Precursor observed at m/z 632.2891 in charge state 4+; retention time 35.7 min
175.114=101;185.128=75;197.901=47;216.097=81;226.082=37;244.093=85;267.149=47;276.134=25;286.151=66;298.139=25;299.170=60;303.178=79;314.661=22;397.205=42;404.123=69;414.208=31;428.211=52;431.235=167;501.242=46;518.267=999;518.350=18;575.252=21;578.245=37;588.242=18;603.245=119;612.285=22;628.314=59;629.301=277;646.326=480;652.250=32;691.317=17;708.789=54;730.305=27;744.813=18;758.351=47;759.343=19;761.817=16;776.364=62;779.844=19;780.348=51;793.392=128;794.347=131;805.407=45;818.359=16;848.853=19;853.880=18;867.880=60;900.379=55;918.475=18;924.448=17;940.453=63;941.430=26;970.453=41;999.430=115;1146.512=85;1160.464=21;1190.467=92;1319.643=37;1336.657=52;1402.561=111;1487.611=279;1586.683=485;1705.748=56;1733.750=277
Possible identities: {"AINEC(+57.02)PAC(+57.02)HHPEAVFFQSQQR": "confident, 99%"}
Modifications: carbamidomethylation on C5 and carbamidomethylation on C8
Precursor mass error: -2.2 ppm
Intensity explained: 77%
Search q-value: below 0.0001
Observed mass: 2525.127 Da
Stretches of unproven order: A1-I2, P6-H10, P11-E12, Q20-R21
Interpreted peaks:
175.114=101 <unknown>;185.128=75 <b(2)>;197.901=47 <unknown>;216.097=81 <QS internal>;226.082=37 <NE-H2O internal>;244.093=85 <NE internal>;267.149=47 <unknown>;276.134=25 <FQ internal>;286.151=66 <y(2)-NH3>;298.139=25 <PEA internal>;299.170=60 <b(3)>;303.178=79 <y(2)>;314.661=22 <y(5)-H2O^2+>;397.205=42 <y(6)^2+>;404.123=69 <NEC(+57.02) internal>;414.208=31 <y(3)-NH3>;428.211=52 <b(4)>;431.235=167 <y(3)>;501.242=46 <y(4)-NH3>;518.267=999 <y(4)>;518.350=18 <unknown>;575.252=21 <unknown>;578.245=37 <unknown>;588.242=18 <b(5)>;603.245=119 <PAC(+57.02)HH internal>;612.285=22 <unknown>;628.314=59 <y(5)-H2O>;629.301=277 <y(5)-NH3>;646.326=480 <y(5)>;652.250=32 <unknown>;691.317=17 <unknown>;708.789=54 <b(12)^2+>;730.305=27 <unknown>;744.813=18 <unknown>;758.351=47 <unknown>;759.343=19 <unknown>;761.817=16 <unknown>;776.364=62 <y(6)-NH3>;779.844=19 <unknown>;780.348=51 <unknown>;793.392=128 <y(6)>;794.347=131 <unknown>;805.407=45 <unknown>;818.359=16 <unknown>;848.853=19 <unknown>;853.880=18 <unknown>;867.880=60 <unknown>;900.379=55 <unknown>;918.475=18 <unknown>;924.448=17 <unknown>;940.453=63 <y(7)>;941.430=26 <unknown>;970.453=41 <unknown>;999.430=115 <unknown>;1146.512=85 <unknown>;1160.464=21 <unknown>;1190.467=92 <b(10)>;1319.643=37 <y(11)-NH3>;1336.657=52 <y(11)>;1402.561=111 <unknown>;1487.611=279 <b(13)>;1586.683=485 <b(14)>;1705.748=56 <a(15)>;1733.750=277 <b(15)>

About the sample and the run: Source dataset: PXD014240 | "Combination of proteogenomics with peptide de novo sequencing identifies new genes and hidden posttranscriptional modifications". Organism(s): Sordaria macrospora. Sample conditions: strain: R19027 (wild type); genotype: wild type; genome: PRJNA391581; material: mycelium; time: 7 days; medium: BMM liquid medium; method: trypsin digestion, pH 8. Protease used: trypsin.